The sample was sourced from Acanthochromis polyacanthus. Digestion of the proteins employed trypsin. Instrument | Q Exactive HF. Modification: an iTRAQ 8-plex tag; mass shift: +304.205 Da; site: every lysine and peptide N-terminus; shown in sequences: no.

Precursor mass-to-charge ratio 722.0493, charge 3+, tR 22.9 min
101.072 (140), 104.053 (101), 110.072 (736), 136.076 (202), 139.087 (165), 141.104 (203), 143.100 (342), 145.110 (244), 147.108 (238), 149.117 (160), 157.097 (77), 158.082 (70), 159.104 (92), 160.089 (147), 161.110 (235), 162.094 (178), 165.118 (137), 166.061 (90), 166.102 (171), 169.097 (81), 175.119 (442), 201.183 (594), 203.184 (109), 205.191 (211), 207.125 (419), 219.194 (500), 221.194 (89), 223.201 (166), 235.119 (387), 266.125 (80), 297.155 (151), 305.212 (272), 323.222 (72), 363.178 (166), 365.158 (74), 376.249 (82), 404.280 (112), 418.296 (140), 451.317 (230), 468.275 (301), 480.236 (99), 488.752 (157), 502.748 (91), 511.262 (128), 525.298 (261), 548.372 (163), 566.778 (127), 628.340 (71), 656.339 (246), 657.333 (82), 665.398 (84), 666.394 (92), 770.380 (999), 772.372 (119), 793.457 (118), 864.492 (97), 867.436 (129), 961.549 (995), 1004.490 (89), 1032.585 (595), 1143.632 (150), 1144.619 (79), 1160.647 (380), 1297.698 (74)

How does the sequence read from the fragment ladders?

Charge 3+ and m/z 722.0493 put the neutral mass of the precursor at 2163.126 Da.

Reading from the C-terminal end, the y series starts at water plus a proton (19.018):
y1 175.119: +156.101 = R
y(n) 665.398: +490.279 = a gap, not read here
y(n) 793.457: +128.059 = Q
y(n) 864.492: +71.035 = A
y(n) 961.549: +97.057 = P
y(n) 1032.585: +71.036 = A
y(n) 1160.647: +128.062 = Q
y(n) 1297.698: +137.051 = H
Remaining mass between the last y ion and MH+: 866.44 = a gap, not read here

Beginning at a proton (1.007), read the b ions from the N-terminus:
b1 468.275: +467.268 = Y with the terminal +304.21
b2 525.298: +57.023 = G
b3 656.339: +131.041 = M
b4 770.380: +114.041 = N
b5 867.436: +97.056 = P
b6 1004.490: +137.054 = H

These steps get as far as YGMNPHQAPAQ{490.279}R, leaving the gaps open.

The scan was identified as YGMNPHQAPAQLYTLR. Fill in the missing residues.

The gap of 490.279 is LYTL, calculated 490.279.
Peptide mass: 2163.120 Da (calculated).

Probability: 0.99
Fragment matches: 175.119 = y1+; 665.398 = y5+; 793.457 = y6+; 864.492 = y7+; 961.549 = y8+; 1032.585 = y9+; 1160.647 = y10+; 1297.698 = y11+; 468.275 = b1+; 525.298 = b2+; 656.339 = b3+; 770.380 = b4+; 867.436 = b5+; 1004.490 = b6+; 502.748 = b6++; 566.778 = b7++; 628.340 = a3+; 141.104 = AP-CO internal; 169.097 = AP internal; 207.125 = PH-CO internal; 235.119 = PH internal; 266.125 = HQ internal; 297.155 = QAP internal; 363.178 = PHQ internal; 101.072 = Imm-Q; 104.053 = Imm-M; 110.072 = Imm-H; 136.076 = Imm-Y; 305.212 = intact tag